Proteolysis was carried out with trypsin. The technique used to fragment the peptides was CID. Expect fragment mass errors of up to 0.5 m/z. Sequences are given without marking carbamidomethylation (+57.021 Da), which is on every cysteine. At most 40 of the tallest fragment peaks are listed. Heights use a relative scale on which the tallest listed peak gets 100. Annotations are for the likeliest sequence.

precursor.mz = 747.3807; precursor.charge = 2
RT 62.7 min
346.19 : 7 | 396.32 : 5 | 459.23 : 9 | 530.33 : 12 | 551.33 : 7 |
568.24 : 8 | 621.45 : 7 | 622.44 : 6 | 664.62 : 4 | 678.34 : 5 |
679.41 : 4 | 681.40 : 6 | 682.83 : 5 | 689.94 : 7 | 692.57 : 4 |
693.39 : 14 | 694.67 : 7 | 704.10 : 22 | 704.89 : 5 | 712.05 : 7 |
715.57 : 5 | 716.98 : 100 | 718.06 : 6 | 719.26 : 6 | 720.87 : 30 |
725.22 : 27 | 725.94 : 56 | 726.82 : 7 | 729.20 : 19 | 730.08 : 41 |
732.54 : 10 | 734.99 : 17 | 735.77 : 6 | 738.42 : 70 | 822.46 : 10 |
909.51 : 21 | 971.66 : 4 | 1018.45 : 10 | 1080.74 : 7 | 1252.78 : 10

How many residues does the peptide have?
13 residues long.

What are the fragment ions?
* 346.19 = y3
* 396.32 = b4-H2O
* 459.23 = y4
* 530.33 = y5
* 568.24 = b5-NH3
* 693.39 = y6
* 738.42 = parent-H2O++
* 822.46 = y7
* 909.51 = y8
* 1018.45 = b9-NH3
* 1252.78 = y11

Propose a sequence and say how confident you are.
QLGDK(+43.01)SEYALQAK
Confidence: 0.85
Close rivals: (+43.01)-QLGDKSEYALQAK (prob. 0.05)
Localization is not certain.

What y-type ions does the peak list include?
y3, y4, y5, y6, y7, y8 and y11.

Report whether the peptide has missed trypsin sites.
No, none.